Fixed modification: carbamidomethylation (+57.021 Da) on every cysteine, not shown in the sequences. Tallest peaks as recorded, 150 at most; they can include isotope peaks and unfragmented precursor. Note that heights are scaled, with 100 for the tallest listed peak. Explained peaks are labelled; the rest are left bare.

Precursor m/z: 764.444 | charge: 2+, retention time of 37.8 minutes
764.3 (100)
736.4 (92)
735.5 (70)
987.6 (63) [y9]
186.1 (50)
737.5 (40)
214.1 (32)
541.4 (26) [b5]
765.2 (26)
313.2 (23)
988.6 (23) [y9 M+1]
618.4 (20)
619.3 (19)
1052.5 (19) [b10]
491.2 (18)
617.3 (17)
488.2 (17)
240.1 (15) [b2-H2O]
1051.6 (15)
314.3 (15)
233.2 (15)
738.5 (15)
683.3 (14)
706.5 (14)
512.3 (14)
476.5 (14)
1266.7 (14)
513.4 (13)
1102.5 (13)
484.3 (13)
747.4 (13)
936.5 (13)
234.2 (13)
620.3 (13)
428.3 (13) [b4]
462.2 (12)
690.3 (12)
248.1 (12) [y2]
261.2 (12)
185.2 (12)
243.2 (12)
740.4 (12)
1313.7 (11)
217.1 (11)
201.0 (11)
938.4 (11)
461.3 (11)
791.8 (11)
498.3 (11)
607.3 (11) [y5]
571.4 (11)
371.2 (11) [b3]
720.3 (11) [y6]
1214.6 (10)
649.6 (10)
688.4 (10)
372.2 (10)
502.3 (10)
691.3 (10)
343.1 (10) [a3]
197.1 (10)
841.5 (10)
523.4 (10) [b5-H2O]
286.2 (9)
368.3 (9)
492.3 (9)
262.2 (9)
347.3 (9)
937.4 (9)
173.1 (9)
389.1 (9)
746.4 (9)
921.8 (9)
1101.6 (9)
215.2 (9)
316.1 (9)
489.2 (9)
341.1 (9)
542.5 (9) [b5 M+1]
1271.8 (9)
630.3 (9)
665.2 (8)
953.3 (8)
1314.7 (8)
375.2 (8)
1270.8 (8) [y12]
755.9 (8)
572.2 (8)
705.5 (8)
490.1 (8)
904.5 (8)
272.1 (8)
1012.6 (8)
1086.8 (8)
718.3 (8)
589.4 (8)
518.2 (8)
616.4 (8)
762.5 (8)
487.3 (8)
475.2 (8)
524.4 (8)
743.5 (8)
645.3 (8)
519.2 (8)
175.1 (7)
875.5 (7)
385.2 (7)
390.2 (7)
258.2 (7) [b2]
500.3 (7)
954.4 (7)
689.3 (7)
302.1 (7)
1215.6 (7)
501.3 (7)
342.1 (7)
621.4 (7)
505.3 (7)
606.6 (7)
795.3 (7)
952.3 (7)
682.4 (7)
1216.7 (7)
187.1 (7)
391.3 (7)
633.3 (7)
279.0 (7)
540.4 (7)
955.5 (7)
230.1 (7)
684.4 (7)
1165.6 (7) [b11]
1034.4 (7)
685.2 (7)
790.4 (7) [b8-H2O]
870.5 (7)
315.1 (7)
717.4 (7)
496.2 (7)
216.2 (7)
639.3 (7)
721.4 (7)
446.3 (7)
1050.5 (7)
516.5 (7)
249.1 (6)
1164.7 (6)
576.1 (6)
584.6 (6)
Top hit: KELGIPVAIMLDTK
Est. probability: 99%
Runners-up: -
Calculated monoisotopic mass: 1526.8742 Da
Share of listed intensity explained: 14%
Cleavages seen: 9 of 13
Order not shown by the fragments: K1-E2, P6-A8, T13-K14

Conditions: Experimental condition: organism: enrichment culture (Acetobacterium wieringae and Comamonas sp.); material: cells; medium: H2/bicarbonate minimal medium; treatment: isoprene; time: 10 days. For digestion, trypsin was used. Fragment spectra were generated by HCD and measured on Orbitrap Fusion Lumos. Expect fragment mass errors of up to 0.5 m/z.